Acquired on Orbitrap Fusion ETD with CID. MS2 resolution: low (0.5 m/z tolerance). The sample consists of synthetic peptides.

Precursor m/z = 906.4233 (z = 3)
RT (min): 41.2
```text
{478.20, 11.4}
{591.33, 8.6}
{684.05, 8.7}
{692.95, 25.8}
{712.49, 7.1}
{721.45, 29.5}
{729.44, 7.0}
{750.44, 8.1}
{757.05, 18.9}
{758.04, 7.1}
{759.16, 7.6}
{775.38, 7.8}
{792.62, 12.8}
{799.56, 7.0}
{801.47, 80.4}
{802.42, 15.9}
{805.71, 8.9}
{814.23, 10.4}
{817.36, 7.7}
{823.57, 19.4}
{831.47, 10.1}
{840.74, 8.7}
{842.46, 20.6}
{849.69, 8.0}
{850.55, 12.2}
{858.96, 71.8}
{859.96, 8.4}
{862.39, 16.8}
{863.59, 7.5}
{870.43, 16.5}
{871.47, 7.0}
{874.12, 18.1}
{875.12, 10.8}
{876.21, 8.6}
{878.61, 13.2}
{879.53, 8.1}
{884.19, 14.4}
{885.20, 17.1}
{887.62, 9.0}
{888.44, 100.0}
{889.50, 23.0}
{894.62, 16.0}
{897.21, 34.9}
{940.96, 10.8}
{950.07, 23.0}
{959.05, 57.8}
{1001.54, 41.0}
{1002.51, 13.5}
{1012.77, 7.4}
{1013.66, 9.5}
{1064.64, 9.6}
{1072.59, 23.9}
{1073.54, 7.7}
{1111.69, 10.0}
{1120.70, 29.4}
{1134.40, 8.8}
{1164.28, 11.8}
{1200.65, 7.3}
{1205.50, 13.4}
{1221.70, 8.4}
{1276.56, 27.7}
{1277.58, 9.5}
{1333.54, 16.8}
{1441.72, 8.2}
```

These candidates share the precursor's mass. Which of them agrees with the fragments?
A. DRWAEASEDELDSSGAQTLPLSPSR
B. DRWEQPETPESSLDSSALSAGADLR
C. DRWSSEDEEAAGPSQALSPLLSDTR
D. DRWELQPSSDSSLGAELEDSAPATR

Option C, DRWSSEDEEAAGPSQALSPLLSDTR. A count of matched b and y ions gives 3 for A, 6 for B, 24 for C and 5 for D.

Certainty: high
Identified fragments: y4 478.20; y5 591.33; y7 801.47; y8 888.44; y9 1001.54; y10 1072.59; y11 1200.65; y13^2+ 692.95; y14 1441.72; y14^2+ 721.45; y15^2+ 757.05; y16^2+ 792.62; b9 1134.40; b10 1205.50; b11 1276.56; b12 1333.54; b14^2+ 759.16; b15^2+ 823.57; b16^2+ 858.96; b18^2+ 959.05; b21^2+ 1120.70; b22^2+ 1164.28; b23^2+ 1221.70; y8-18 870.43; y13-18^2+ 684.05; y14-18^2+ 712.49; b14-18^2+ 750.44; b18-18^2+ 950.07; b21-18^2+ 1111.69; y7 isotope 802.42; y8 isotope 889.50; y9 isotope 1002.51; y10 isotope 1073.54; b11 isotope 1277.58